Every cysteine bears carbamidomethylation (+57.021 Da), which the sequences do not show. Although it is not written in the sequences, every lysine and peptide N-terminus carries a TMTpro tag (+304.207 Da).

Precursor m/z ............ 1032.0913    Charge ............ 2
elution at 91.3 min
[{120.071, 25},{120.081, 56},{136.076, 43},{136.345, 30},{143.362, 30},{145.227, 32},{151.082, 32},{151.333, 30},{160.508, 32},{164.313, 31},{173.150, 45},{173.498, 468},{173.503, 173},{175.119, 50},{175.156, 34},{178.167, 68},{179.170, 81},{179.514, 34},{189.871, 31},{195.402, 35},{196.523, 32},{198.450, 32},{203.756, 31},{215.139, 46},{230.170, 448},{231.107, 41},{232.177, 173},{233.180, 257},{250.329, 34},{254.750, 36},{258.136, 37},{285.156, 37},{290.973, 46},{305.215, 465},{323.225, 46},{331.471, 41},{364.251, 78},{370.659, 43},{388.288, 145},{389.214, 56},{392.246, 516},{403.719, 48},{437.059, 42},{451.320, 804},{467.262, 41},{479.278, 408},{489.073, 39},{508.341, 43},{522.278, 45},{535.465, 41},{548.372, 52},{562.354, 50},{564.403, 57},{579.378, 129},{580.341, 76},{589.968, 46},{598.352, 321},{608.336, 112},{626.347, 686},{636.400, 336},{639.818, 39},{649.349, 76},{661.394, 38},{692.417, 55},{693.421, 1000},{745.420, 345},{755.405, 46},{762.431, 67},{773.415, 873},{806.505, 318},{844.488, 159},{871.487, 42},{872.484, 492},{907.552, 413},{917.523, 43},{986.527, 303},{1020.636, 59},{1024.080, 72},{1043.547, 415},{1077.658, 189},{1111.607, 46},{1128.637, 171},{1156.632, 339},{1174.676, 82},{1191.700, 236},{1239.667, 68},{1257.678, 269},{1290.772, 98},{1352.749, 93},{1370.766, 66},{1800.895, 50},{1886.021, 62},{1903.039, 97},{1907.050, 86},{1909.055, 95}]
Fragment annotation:
  451.320 y1 +K
  579.378 y2 +Q
  636.400 y3 +G
  693.421 y4 +G
  806.505 y5 +L
  907.552 y6 +T
  1020.636 y7 +L
  1077.658 y8 +G
  1191.700 y9 +N
  1290.772 y10 +V
  392.246 b1 +S
  479.278 b2 +S
  626.347 b3 +F
  773.415 b4 +F
  872.484 b5 +V
  986.527 b6 +N
  1043.547 b7 +G
  1156.632 b8 +L
  1257.678 b9 +T
  1370.766 b10 +L
  562.354 y2-NH3
  1174.676 y9-NH3
  608.336 b3-H2O
  755.405 b4-H2O
  1239.667 b9-H2O
  1352.749 b10-H2O
  364.251 a1
  598.352 a3
  745.420 a4
  844.488 a5
  1128.637 a8
  215.139 internal-LT
  285.156 internal-NGL
  120.081 imm F
  305.215 intact tag
Likeliest peptide: SSFFVNGLTLGGQK (99%)
Elemental formula: C82[13C]14H153N19[15N]4O26
Calculated monoisotopic mass: 2062.1708 Da
Error: -1.3 ppm
Matched intensity: 71%
Backbone bonds with an ion: 13 of 13
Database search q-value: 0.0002
Taxon: Rattus norvegicus
Measured neutral mass: 2062.168 Da
Order not shown by the fragments: none

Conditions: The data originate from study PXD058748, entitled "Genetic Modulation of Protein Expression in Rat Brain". The sample was taken from Rattus norvegicus. Sample conditions: material: whole brain. Proteolysis was carried out with trypsin. Fragmentation by HCD; spectra measured on Orbitrap Fusion.